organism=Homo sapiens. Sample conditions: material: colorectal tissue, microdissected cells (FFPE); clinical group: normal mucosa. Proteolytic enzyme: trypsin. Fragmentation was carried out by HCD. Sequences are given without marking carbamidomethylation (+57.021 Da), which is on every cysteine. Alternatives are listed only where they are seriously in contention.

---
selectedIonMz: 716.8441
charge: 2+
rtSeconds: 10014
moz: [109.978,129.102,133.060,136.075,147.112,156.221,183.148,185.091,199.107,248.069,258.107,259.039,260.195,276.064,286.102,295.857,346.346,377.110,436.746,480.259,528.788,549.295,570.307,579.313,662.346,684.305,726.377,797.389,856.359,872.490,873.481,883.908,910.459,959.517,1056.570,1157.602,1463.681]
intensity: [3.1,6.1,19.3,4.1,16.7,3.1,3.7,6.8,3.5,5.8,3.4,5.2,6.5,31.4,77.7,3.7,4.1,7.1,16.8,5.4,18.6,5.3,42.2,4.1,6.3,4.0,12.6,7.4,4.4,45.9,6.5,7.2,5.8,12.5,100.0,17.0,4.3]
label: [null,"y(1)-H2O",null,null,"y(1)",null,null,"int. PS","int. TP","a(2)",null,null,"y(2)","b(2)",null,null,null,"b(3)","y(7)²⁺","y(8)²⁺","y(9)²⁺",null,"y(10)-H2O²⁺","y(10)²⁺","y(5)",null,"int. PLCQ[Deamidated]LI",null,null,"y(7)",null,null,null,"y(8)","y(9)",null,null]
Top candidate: DCTPSPLCQ[Deamidated]LIK (confidence 99%)
Mods: deamidation on Q9
Calculated monoisotopic mass: 1431.6738 Da
Mass error: -0.1 ppm
Explained intensity: 65%
Bond coverage: 7 of 11
Source protein: Mucin-2 (MUC2, Q02817)
Residues: 4796-4807
Neutral mass: 1431.674 Da